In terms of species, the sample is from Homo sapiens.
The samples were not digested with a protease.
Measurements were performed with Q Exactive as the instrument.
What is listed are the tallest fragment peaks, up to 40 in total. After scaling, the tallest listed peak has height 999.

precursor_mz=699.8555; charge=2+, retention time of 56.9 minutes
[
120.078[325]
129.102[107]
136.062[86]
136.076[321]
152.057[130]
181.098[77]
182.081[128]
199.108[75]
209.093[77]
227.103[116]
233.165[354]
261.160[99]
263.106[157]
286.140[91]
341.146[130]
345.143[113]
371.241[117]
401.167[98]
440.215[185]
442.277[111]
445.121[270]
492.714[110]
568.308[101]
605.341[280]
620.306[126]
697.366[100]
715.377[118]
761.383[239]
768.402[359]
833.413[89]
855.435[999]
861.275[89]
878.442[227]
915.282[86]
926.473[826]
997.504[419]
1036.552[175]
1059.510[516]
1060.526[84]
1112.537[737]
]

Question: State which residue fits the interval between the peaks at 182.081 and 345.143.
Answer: It works out to 163.062, which fits tyrosine (Y) (residue mass 163.063).

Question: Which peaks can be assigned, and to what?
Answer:
- y1+ +Y, 182.081
- y2+ +Y, 345.143
- y4+ +KF, 620.306
- y6+ +NV, 833.413
- y8+ +PE, 1059.510
- b2+ +EP, 227.103
- b2-H2O+, 209.093
- b7-H2O+, 761.383
- b9-H2O+, 1036.552
- a2+, 199.108
- int. PEN, 341.146
- int. PENV, 440.215
- int. PENVK, 568.308
- int. PENVKF, 715.377
- Imm-F, 120.078
- Imm-Y, 136.076

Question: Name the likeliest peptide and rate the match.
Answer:
1) EPLPENVKFYY [confident]

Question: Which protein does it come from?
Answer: DNA topoisomerase 1 (TOP1, P11387), residues 232 to 242.

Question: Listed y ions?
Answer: y1, y2, y4, y6 and y8.

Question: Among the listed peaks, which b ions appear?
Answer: b2.

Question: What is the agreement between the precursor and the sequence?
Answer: m/z (calc) = 699.8506; error = +7.0 ppm.